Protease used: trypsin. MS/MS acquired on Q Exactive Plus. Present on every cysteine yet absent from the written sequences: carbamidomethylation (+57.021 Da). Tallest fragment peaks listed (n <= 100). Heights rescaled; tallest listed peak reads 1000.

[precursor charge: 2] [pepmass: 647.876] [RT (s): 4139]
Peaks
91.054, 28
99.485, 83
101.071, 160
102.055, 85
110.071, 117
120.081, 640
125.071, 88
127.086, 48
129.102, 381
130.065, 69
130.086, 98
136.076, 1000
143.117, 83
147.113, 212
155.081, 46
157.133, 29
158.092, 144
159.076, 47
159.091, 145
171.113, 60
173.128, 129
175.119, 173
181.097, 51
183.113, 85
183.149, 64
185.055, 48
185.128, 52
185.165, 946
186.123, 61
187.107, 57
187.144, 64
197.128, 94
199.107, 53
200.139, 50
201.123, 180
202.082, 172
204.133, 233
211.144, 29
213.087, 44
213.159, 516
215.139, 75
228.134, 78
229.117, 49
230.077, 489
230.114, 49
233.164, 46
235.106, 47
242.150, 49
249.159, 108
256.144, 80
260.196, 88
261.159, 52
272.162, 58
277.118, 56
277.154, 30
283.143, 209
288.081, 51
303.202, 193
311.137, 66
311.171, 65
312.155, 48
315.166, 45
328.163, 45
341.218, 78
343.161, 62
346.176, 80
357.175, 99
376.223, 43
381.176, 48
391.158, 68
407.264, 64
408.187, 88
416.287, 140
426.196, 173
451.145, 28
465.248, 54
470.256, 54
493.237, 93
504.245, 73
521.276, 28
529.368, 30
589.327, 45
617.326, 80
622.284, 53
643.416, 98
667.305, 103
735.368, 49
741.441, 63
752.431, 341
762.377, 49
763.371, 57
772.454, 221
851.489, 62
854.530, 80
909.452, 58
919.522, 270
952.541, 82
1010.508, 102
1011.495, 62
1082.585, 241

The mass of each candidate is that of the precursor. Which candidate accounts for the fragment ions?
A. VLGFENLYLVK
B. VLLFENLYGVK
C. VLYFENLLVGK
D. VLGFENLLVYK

Select C (VLYFENLLVGK). How many b and y ions match? 3 for A, 4 for B, 11 for C and 3 for D.

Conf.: near certain, 99%
Identified fragments: immonium Y = 136.076 | a2 = 185.165 | immonium F = 120.081 | b2 = 213.159 | y1-H2O = 129.102 | y8 = 919.522 | y9 = 1082.585 | y2 = 204.133 | y7 = 772.454 | y1 = 147.113 | int YF-CO = 283.143 | y3 = 303.202 | y4 = 416.287 | int LY-CO = 249.159 | int ENL = 357.175 | y1-NH3 = 130.086 | y6 = 643.416 | immonium E = 102.055 | int NL = 228.134 | int NLL = 341.218 | int FENL = 504.245 | int FEN = 391.158 | int YF = 311.137 | y2-H2O = 186.123 | y2-NH3 = 187.107 | int FE = 277.118 | int ENLL = 470.256 | int NL-CO = 200.139 | y10-H2O 2+ = 589.327 | b3 = 376.223 | int LY = 277.154 | y5 = 529.368